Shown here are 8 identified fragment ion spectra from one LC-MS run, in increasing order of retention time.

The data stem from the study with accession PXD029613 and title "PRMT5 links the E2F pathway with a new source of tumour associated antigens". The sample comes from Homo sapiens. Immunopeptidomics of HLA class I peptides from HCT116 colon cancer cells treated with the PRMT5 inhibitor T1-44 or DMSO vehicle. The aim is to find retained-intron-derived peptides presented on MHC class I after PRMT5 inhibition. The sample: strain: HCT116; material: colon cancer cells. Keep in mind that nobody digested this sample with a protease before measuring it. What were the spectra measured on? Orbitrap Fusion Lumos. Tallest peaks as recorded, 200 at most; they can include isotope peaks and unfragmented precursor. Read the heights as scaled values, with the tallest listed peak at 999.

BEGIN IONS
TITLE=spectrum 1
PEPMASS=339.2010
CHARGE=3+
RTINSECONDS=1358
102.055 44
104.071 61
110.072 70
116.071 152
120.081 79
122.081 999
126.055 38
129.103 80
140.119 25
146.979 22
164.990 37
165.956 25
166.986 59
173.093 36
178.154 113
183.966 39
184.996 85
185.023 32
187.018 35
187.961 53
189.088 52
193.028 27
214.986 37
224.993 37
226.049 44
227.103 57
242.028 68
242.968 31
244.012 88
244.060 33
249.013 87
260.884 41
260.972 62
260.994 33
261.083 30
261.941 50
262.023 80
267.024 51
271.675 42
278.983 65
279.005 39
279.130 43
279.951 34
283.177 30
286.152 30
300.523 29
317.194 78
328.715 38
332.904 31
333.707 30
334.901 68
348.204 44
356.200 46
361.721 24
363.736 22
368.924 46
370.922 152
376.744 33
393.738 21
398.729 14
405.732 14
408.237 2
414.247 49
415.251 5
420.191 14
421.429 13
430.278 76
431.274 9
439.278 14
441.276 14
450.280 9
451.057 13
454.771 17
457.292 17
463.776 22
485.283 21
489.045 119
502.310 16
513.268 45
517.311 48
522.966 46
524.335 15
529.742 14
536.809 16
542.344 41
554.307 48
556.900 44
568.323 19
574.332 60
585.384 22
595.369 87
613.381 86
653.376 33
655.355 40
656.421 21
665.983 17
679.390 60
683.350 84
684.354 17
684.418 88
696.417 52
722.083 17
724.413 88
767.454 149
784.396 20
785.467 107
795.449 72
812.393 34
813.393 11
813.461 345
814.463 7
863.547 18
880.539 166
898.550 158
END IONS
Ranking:
1. REKKAAELA | probable, 90%
Chemical formula: C43H78N14O14 | Share of listed intensity explained: 17% | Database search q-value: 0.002 | Protein match: NADH dehydrogenase [ubiquinone] 1 beta subcomplex subunit 7 (NDUFB7, P17568)
Annotation:
Imm-E	102.055
b4++	271.675
b2+	286.152
b6-H2O++	333.707
b3+	414.247
b3+ isotope	415.251
b8-H2O++	454.771
b8++	463.776
b4-H2O+	524.335
b4+	542.344
a5+	585.384
b5-H2O+	595.369
b5+	613.381
a6+	656.421
b6+	684.418
a7+	785.467
b7-H2O+	795.449
b7+	813.461
b7+ isotope	814.463

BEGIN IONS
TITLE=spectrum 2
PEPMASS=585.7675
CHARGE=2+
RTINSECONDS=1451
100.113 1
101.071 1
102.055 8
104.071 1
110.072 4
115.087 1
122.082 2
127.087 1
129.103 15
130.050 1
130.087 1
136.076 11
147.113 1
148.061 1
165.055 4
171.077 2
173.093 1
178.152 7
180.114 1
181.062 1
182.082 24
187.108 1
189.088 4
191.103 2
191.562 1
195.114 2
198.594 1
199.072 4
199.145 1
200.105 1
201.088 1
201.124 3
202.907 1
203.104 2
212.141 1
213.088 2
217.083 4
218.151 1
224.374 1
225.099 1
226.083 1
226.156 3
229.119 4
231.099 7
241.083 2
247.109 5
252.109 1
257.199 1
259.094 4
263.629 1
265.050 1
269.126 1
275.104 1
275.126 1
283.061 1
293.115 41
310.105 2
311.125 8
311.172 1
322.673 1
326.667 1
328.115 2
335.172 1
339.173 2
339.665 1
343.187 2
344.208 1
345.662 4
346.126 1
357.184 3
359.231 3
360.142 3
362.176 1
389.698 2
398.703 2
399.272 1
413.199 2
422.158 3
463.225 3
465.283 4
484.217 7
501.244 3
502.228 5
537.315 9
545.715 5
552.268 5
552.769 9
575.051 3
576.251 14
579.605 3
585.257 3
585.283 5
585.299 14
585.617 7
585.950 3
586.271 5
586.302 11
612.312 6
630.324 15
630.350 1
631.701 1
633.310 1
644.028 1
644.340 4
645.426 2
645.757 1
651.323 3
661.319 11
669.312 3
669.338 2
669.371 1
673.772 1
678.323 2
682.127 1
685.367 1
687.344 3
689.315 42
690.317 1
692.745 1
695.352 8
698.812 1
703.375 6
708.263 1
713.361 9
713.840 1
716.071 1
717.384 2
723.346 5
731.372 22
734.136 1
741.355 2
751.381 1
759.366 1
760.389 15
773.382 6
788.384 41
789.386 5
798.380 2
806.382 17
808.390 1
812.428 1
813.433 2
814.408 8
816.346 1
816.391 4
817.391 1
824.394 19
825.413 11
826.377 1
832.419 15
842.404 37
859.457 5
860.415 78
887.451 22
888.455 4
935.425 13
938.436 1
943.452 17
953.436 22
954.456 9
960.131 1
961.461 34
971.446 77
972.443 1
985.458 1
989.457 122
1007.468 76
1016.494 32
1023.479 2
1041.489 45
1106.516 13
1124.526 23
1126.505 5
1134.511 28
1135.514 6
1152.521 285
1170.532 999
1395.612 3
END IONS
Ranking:
1. ESERKTEEY | secure, 99%
Chemical formula: C48H75N13O21 | Share of listed intensity explained: 62% | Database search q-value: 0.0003 | Protein match: Lipid scramblase CLPTM1L (CLPTM1L, Q96KA5)
Annotation:
a1+	102.055
Imm-Y	136.076
y1+	182.082
a2+	189.088
b2-H2O+	199.072
b2+	217.083
y2-H2O+	293.115
y2+	311.125
b3-H2O+	328.115
b3+	346.126
b6-H2O++	357.184
int TEE	360.142
y3-H2O+	422.158
b4-H2O+	484.217
b4+	502.228
b5-H2O+	612.312
b5+	630.324
y5+	669.312
a6+	703.375
b6-H2O+	713.361
b6+	731.372
y6-NH3+	808.390
y6+	825.413
a7+	832.419
b7-H2O+	842.404
b7+	860.415
y7+	954.456
a8+	961.461
b8-H2O+	971.446
b8-H2O+ isotope	972.443
b8+	989.457
y8-H2O+	1023.479
y8+	1041.489
parent+	1170.532

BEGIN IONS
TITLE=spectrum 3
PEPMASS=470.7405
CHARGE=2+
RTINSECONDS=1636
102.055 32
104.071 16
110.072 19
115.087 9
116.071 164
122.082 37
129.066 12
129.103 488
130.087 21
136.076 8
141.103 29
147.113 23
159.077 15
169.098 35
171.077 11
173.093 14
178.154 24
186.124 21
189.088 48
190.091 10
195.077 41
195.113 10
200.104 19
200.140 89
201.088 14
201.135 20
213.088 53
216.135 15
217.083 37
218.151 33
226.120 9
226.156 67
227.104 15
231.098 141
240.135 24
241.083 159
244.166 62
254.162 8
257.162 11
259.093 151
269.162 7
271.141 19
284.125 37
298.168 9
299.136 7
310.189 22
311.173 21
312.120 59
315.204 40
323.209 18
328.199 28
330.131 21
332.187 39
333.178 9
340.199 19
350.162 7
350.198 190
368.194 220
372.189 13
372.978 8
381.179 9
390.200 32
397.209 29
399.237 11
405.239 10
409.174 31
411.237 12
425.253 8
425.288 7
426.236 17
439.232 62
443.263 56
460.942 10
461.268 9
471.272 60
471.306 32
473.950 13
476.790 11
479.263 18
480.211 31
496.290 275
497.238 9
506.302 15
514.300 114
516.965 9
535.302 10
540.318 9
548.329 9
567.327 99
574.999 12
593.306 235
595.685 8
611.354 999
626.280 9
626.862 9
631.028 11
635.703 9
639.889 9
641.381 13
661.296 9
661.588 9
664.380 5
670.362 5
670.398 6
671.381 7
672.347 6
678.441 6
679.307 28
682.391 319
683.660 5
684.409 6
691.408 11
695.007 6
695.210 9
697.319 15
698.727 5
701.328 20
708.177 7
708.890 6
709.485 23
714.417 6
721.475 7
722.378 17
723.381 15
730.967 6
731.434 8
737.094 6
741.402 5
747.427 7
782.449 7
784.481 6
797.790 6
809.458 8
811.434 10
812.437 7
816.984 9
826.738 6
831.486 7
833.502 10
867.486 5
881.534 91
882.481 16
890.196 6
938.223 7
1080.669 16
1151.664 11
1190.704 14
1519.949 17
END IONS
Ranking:
1. EEAPAQAKP | secure, 99%
Chemical formula: C40H65N11O15 | Share of listed intensity explained: 55% | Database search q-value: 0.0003 | Protein match: Treacle protein (TCOF1, Q13428)
Annotation:
a1+	102.055
y1+	116.071
int AP-CO	141.103
int AP	169.098
int EA-CO	173.093
int AQ	200.104
int AK	200.140
int EA	201.088
y2-H2O+	226.156
a2+	231.098
int APA	240.135
b2-H2O+	241.083
y2+	244.166
b2+	259.093
int AQA	271.141
b3-H2O+	312.120
y3+	315.204
int QAK	328.199
b3+	330.131
int APAQ	368.194
int AQAK	399.237
b4-H2O+	409.174
y4-H2O+	425.253
y4-NH3+	426.236
y4+	443.263
b5-H2O+	480.211
int PAQAK	496.290
y5+	514.300
y6+	611.354
b6+	626.280
b7-H2O+	679.307
y7+	682.391
b7+	697.319
y8+	811.434
y8+ isotope	812.437

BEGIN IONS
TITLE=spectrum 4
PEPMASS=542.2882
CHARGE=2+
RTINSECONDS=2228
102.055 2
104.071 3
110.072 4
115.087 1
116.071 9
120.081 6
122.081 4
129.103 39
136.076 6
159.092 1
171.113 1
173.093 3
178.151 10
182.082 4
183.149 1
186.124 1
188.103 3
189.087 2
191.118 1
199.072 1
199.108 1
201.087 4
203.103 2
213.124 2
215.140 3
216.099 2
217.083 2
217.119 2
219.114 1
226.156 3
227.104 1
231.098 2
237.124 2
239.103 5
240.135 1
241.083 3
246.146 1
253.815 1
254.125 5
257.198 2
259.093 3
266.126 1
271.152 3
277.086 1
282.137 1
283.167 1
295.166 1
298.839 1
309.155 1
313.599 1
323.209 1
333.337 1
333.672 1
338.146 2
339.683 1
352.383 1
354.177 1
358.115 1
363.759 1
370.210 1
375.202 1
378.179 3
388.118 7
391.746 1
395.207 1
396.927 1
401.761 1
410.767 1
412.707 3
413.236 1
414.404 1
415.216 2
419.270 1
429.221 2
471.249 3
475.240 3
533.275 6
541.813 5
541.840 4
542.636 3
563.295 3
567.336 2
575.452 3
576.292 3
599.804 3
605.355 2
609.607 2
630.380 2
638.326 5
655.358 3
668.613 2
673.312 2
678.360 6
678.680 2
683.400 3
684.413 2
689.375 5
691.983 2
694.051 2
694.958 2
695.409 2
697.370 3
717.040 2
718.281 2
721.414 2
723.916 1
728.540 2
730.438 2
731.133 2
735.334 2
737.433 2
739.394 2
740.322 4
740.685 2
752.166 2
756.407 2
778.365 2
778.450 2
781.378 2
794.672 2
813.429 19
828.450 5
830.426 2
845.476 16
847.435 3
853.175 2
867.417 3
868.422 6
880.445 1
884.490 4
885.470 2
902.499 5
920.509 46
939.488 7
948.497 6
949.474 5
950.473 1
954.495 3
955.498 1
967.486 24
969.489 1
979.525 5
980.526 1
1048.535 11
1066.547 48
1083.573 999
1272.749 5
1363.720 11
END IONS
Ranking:
1. NRGTFIRGY | probable, 90%
Chemical formula: C48H74N16O13 | Share of listed intensity explained: 71% | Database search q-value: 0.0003 | Protein match: Inositol 1,4,5-trisphosphate-gated calcium channel ITPR3 (ITPR3, Q14573)
Annotation:
Imm-F	120.081
Imm-Y	136.076
y1+	182.082
y2+	239.103
b2-NH3+	254.125
b2+	271.152
y3-NH3+	378.179
y3+	395.207
b4+	429.221
parent-H2O++	533.275
b5+	576.292
y5-NH3+	638.326
y5+	655.358
b6+	689.375
y6+	756.407
y7+	813.429
b7-NH3+	828.450
b7+	845.476
b8-H2O+	884.490
b8-NH3+	885.470
b8+	902.499
parent+	1083.573

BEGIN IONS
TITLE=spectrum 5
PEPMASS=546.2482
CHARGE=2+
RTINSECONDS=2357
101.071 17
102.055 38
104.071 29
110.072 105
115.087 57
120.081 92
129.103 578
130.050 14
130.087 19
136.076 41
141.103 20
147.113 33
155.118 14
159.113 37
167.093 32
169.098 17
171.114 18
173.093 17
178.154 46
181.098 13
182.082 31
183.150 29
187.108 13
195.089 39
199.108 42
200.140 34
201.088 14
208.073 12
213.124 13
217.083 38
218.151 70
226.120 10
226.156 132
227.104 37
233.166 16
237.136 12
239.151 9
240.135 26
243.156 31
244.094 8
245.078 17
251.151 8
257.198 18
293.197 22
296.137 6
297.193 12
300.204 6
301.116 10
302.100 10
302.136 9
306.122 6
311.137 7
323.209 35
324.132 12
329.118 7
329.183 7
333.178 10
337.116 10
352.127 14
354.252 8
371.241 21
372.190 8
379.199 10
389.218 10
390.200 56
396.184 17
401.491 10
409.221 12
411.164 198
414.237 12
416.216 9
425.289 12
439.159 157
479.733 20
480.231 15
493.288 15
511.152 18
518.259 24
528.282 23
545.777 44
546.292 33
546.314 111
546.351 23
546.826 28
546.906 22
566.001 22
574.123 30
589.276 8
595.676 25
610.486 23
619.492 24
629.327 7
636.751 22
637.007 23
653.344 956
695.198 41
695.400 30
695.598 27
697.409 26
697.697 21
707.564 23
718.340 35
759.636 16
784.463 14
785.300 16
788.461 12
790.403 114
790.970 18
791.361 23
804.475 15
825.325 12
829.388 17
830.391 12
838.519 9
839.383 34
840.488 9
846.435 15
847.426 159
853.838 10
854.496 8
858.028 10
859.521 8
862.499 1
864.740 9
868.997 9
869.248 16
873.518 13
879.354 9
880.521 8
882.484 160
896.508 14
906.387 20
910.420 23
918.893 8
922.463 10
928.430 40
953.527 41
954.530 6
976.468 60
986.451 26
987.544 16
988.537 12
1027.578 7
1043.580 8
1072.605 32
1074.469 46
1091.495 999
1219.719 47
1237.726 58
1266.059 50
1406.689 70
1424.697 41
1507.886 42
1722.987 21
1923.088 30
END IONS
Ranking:
1. DEGHPFRAY | secure, 99%
Chemical formula: C49H66N14O15 | Share of listed intensity explained: 46% | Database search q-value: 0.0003 | Protein match: Reticulon-4 (RTN4, Q9NQC3)
Annotation:
Imm-E	102.055
Imm-H	110.072
Imm-F	120.081
Imm-Y	136.076
y1+	182.082
a2+	217.083
b2+	245.078
b3+	302.100
int EGH-H2O	306.122
int EGH	324.132
y3+	409.221
a4+	411.164
b4+	439.159
y8-H2O++	479.733
y8-H2O++ isotope	480.231
y5+	653.344
y6+	790.403
b7+	839.383
y7+	847.426
b8+	910.420
y8+	976.468
parent+	1091.495

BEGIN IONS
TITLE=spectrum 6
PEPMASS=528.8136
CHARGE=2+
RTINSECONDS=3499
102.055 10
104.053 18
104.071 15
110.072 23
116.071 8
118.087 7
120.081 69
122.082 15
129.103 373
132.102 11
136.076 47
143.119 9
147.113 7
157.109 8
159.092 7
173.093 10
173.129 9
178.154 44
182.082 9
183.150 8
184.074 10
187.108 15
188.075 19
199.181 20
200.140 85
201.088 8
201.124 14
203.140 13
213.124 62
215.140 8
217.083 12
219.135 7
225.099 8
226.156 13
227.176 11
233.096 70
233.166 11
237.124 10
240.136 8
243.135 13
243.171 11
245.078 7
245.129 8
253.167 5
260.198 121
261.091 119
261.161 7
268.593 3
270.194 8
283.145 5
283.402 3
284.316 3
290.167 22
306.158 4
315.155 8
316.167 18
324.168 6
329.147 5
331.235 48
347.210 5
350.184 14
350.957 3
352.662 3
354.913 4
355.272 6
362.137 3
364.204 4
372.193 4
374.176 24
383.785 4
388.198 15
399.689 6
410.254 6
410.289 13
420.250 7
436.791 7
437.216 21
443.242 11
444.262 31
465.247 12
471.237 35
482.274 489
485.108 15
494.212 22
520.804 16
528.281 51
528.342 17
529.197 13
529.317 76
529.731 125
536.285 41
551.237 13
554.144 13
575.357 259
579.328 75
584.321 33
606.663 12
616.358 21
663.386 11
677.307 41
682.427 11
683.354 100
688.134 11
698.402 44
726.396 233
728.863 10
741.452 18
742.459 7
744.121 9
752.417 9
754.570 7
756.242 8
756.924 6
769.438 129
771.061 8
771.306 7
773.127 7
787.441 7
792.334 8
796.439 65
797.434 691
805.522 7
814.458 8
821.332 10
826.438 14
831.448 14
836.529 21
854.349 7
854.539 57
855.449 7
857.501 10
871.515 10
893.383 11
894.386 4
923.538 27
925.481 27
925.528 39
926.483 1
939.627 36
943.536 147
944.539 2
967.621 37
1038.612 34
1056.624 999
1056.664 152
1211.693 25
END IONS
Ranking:
1. RLPDPFAKI | secure, 99%
Chemical formula: C50H81N13O12 | Share of listed intensity explained: 53% | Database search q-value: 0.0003 | Protein match: E3 ubiquitin-protein ligase SMURF1 (SMURF1, Q9HCE7)
Annotation:
Imm-F	120.081
y1+	132.102
y2-NH3+	243.171
b2-NH3+	253.167
y2+	260.198
b2+	270.194
b5++	290.167
int PFA	316.167
y3+	331.235
int FAK	347.210
int PFAK	444.262
b4-NH3+	465.247
b4+	482.274
y5+	575.357
b5+	579.328
a6+	698.402
b6+	726.396
a7+	769.438
y7+	787.441
b7+	797.434
b8+	925.528
parent+	1056.624
Further peaks fit a co-eluting peptide: AEQIARWIA (2+, m/z 529.29): b2+ 201.088, y2+ 203.140, b3+ 329.147, y5+ 616.358, b7+ 855.449, y7+ 857.501

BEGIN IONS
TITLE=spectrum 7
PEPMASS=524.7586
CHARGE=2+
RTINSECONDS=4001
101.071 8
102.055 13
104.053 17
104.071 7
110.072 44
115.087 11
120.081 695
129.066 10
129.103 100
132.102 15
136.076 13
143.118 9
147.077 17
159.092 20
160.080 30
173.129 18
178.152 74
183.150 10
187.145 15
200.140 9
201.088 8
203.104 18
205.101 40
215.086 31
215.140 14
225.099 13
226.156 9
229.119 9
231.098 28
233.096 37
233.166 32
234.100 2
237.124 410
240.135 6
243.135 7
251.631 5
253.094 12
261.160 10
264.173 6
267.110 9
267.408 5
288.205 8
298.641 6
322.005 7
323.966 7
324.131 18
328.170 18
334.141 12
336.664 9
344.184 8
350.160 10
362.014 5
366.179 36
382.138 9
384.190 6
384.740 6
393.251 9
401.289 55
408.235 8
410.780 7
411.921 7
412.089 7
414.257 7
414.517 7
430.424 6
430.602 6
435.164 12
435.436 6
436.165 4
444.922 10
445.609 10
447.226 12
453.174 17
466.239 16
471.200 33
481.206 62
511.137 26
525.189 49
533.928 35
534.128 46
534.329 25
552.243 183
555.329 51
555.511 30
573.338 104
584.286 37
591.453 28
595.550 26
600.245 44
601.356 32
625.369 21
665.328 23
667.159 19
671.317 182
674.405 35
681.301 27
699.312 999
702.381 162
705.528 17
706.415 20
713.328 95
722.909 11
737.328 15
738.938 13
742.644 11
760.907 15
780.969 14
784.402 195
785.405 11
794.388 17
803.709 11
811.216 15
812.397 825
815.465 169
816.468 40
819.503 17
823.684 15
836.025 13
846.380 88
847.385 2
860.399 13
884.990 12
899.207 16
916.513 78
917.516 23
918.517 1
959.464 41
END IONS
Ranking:
1. VEHDAFIFA | secure, 99%
Chemical formula: C50H69N11O14 | Share of listed intensity explained: 63% | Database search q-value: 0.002 | Protein match: Nuclear pore complex protein Nup160 (NUP160, Q12769)
Annotation:
Imm-E	102.055
Imm-H	110.072
Imm-F	120.081
int HD-CO	225.099
b2+	229.119
int FI-CO	233.166
y2+	237.124
int HD	253.094
int FI	261.160
int EH	267.110
int HDA	324.131
int DAF	334.141
b6++	350.160
b3+	366.179
int EHD	382.138
int DAFI	447.226
int EHDA	453.174
int HDAF	471.200
b4+	481.206
b5+	552.243
y6-H2O+	665.328
a6+	671.317
b6-H2O+	681.301
b6+	699.312
a7+	784.402
a7+ isotope	785.405
b7-H2O+	794.388
b7+	812.397
b8+	959.464

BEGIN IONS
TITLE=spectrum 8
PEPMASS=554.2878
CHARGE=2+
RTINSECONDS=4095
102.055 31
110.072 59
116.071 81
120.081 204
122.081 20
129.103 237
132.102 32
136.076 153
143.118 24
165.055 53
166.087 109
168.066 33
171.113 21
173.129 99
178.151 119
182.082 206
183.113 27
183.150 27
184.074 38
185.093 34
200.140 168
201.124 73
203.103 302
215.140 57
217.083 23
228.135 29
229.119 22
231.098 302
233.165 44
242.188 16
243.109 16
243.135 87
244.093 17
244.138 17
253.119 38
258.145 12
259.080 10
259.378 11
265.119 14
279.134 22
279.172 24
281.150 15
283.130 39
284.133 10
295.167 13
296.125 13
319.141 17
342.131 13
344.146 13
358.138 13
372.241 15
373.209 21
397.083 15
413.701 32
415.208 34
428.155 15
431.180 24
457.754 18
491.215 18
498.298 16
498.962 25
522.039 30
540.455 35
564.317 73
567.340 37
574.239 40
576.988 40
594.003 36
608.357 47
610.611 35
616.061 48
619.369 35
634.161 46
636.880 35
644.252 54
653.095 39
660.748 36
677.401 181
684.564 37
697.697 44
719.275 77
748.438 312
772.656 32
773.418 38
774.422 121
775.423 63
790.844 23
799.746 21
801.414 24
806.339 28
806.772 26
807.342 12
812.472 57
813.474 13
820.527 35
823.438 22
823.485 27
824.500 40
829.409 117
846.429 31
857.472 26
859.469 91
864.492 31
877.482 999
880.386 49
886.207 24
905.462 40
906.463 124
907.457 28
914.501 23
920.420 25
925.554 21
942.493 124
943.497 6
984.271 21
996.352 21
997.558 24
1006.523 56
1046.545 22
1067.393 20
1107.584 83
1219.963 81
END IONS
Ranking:
1. TEEALRELF | secure, 99%
Chemical formula: C49H78N12O17 | Share of listed intensity explained: 44% | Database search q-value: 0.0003 | Protein match: Rho GTPase-activating protein 19 (ARHGAP19, Q14CB8)
Annotation:
Imm-E	102.055
Imm-F	120.081
y1+	166.087
a2+	203.103
int EL-CO	215.140
b2+	231.098
int EL	243.135
int EL isotope	244.138
y2+	279.172
b3-H2O+	342.131
b7++	415.208
b4+	431.180
y4+	564.317
y5+	677.401
y6+	748.438
a7+	801.414
b7+	829.409
y7-H2O+	859.469
y7+	877.482
a8+	914.501
b8+	942.493
b8+ isotope	943.497
y8+	1006.523